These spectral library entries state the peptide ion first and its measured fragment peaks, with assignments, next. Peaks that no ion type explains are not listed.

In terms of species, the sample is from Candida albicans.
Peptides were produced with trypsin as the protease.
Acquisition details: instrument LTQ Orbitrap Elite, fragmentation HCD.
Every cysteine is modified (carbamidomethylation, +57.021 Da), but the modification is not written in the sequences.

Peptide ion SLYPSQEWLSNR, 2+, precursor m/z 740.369
101.072 47 <imm. Q>
102.056 16 <imm. E>
112.088 12 <imm. R-NH3>
136.077 1000 <imm. Y>
157.098 55 <internal PS-CO>
159.092 20 <imm. W>
167.082 19 <internal PS-H2O>
173.130 415 <a_2>
175.120 53 <y_1>
185.093 69 <internal PS>
201.125 275 <b_2>
216.099 30 <internal SQ>
233.130 35 <internal YP-CO>
258.110 19 <internal QE>
261.125 30 <internal YP>
289.164 37 <y_2>
295.142 62 <internal PSQ-H2O>
313.152 38 <internal PSQ>
345.143 17 <internal SQE>
346.182 15 <b_3-H2O>
348.159 13 <internal YPS>
359.170 17 <y_3-NH3>
364.188 31 <b_3>
376.196 136 <y_3>
442.196 56 <internal PSQE>
457.730 19 <y_7-H2O++>
472.251 12 <y_4-NH3>
476.216 13 <internal YPSQ>
489.281 100 <y_4>
549.773 13 <y_9-H2O++>
550.263 29 <y_9-NH3++>
558.779 216 <y_9++>
628.281 29 <internal PSQEW>
640.311 69 <y_10++>
675.361 169 <y_5>
786.394 13 <y_6-H2O>
804.406 121 <y_6>
915.438 26 <y_7-NH3>
932.464 89 <y_7>
1002.467 30 <y_8-NH3>
1019.497 220 <y_8>
1099.529 48 <y_9-NH3>
1116.550 638 <y_9>
1279.611 53 <y_10>
Confidence: 99%

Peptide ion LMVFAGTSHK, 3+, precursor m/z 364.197
104.054 178 <imm. M>
110.072 247 <imm. H>
120.082 1000 <imm. F>
129.103 258 <y_1-H2O>
130.087 191 <y_1-NH3>
147.114 337 <y_1>
217.138 278 <a_2>
245.133 162 <b_2>
266.163 87 <y_2-H2O>
284.173 154 <y_2>
344.203 50 <b_3>
353.194 24 <y_3-H2O>
371.206 93 <y_3>
374.195 27 <y_7++>
378.186 24 <internal MVF>
383.169 40 <internal GTSH>
472.255 26 <y_4>
511.266 53 <y_5-H2O>
529.276 190 <y_5>
582.302 64 <y_6-H2O>
600.313 270 <y_6>
729.371 50 <y_7-H2O>
747.382 221 <y_7>
846.455 28 <y_8>
Confidence: 99%